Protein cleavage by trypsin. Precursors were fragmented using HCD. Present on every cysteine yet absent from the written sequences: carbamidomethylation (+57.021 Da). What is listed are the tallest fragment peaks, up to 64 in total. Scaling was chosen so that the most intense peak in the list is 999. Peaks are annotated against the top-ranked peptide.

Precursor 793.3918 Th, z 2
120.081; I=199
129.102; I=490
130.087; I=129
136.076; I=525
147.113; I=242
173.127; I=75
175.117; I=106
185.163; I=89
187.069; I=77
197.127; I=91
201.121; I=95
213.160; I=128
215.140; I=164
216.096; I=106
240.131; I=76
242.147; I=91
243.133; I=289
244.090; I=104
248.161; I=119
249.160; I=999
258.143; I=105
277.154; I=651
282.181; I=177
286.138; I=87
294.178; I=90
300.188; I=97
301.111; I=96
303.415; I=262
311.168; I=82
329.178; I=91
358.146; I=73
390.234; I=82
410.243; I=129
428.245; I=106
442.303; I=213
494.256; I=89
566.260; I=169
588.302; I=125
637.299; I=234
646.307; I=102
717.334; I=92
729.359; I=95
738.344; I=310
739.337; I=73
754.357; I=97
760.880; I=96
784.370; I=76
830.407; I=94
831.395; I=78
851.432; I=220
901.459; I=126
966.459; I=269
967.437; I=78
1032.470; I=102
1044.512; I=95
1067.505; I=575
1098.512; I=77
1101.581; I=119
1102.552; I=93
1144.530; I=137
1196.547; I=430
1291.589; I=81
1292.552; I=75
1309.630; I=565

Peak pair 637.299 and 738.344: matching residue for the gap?
The distance between the peaks is 101.045, which fits the residue mass of threonine (T), 101.048.

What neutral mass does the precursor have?
Computed: 1584.769 Da. Method: (m/z − 1.00728) × 2.

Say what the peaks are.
[(129.102, "y1-H2O"), (130.087, "y1-NH3"), (136.076, "imm. Y"), (147.113, "y1"), (197.127, "int(LT-H2O)"), (215.140, "int(LT)"), (243.133, "int(LE)"), (248.161, "y2"), (249.160, "a2"), (277.154, "b2"), (566.260, "y5"), (637.299, "y6"), (646.307, "y12-H2O 2+"), (738.344, "y7"), (851.432, "y8"), (966.459, "y9"), (1067.505, "y10"), (1196.547, "y11"), (1309.630, "y12")]

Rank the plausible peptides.
YILETDLTACGTTK, probability 99%

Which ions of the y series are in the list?
y1, y2, y5, y6, y7, y8, y9, y10, y11 and y12.

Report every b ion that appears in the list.
b2.

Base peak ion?
m/z 249.160 is labelled a2, which refers to the first 2 residues (YI), charge 1+, minus CO.

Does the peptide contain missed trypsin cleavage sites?
None were missed.